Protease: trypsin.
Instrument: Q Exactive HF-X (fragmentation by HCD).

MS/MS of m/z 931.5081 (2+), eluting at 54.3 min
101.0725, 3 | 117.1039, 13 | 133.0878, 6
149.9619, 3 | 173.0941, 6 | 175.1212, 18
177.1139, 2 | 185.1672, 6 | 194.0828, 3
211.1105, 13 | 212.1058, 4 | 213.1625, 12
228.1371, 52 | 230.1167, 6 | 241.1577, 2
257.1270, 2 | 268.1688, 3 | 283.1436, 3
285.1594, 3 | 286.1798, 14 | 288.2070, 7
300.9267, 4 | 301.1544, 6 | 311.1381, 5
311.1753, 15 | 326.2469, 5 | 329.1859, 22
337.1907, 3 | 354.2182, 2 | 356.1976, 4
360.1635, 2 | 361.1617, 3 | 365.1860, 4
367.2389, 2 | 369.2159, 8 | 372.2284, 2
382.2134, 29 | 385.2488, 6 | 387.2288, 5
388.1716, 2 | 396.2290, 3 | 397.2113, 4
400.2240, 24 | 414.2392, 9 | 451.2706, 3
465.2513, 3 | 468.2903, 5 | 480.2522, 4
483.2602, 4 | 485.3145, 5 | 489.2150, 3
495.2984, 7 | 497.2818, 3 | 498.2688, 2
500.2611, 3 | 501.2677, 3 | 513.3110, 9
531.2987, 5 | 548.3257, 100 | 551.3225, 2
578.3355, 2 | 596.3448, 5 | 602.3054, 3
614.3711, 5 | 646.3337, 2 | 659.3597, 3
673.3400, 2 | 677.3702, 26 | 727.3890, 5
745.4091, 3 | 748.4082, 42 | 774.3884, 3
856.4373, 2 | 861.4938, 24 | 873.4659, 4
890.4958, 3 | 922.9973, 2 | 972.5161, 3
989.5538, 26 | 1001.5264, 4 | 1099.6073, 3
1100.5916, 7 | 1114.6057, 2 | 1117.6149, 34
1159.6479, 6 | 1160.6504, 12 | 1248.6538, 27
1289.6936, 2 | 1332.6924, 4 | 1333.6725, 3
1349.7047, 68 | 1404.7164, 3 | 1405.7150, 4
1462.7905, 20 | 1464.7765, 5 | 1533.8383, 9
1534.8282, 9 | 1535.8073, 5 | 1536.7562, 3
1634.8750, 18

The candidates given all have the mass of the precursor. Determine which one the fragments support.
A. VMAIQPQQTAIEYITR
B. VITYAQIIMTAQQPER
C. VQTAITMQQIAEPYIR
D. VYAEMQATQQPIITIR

The answer is VQTAITMQQIAEPYIR, option C. The b and y ion matches total 1 for A, 2 for B, 21 for C and 2 for D.

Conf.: high, 99%
Matched peaks: [(175.1212, "y1"), (288.2070, "y2"), (451.2706, "y3"), (548.3257, "y4"), (677.3702, "y5"), (748.4082, "y6"), (861.4938, "y7"), (989.5538, "y8"), (1117.6149, "y9"), (1248.6538, "y10"), (1349.7047, "y11"), (1462.7905, "y12"), (1533.8383, "y13"), (1634.8750, "y14"), (228.1371, "b2"), (329.1859, "b3"), (400.2240, "b4"), (513.3110, "b5"), (873.4659, "b8"), (1001.5264, "b9"), (1114.6057, "b10"), (531.2987, "y4-NH3"), (659.3597, "y5-H2O"), (1099.6073, "y9-H2O"), (1100.5916, "y9-NH3"), (211.1105, "b2-NH3"), (311.1753, "b3-H2O"), (382.2134, "b4-H2O"), (495.2984, "b5-H2O"), (596.3448, "b6-H2O"), (727.3890, "b7-H2O"), (856.4373, "b8-NH3"), (372.2284, "a4"), (485.3145, "a5"), (922.9973, "precursor-NH3++"), (173.0941, "int. TA"), (212.1058, "int. QT-H2O"), (230.1167, "int. QT"), (257.1270, "int. QQ"), (268.1688, "int. TAI-H2O"), (283.1436, "int. QTA-H2O"), (286.1798, "int. TAI"), (301.1544, "int. QTA"), (387.2288, "int. TAIT"), (388.1716, "int. MQQ"), (414.2392, "int. QTAI"), (489.2150, "int. TMQQ"), (101.0725, "Imm-Q")]